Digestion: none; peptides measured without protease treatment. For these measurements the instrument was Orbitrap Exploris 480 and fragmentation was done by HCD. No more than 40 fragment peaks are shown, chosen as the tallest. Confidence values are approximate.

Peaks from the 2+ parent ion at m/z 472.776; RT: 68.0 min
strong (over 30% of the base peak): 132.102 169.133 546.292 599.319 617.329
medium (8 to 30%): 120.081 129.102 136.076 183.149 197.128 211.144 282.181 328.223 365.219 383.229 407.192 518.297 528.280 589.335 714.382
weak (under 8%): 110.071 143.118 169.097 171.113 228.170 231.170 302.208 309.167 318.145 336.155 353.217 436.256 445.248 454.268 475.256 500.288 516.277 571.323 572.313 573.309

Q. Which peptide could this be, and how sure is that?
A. PLATYAPVI (99%)

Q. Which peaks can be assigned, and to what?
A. [(132.102, "y1"), (231.170, "y2"), (328.223, "y3"), (211.144, "b2"), (282.181, "b3"), (383.229, "b4"), (546.292, "b5"), (617.329, "b6"), (714.382, "b7"), (365.219, "b4-H2O"), (528.280, "b5-H2O"), (599.319, "b6-H2O"), (183.149, "a2"), (518.297, "a5"), (589.335, "a6"), (169.097, "int AP"), (169.133, "int PV-CO"), (197.128, "int PV"), (318.145, "int ATY-H2O"), (336.155, "int ATY"), (407.192, "int ATYA"), (136.076, "Y immonium")]

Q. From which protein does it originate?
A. Tubulin alpha-1A chain (TUBA1A, Q71U36, Homo sapiens), residues 268 to 276; the same sequence is also encoded elsewhere (other genes: 5).

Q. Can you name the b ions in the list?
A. b2, b3, b4, b5, b6 and b7.

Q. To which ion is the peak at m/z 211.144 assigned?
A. Ion b2 is the peak at m/z 211.144: the first 2 residues (PL), charge 1+.

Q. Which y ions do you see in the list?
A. y1, y2 and y3.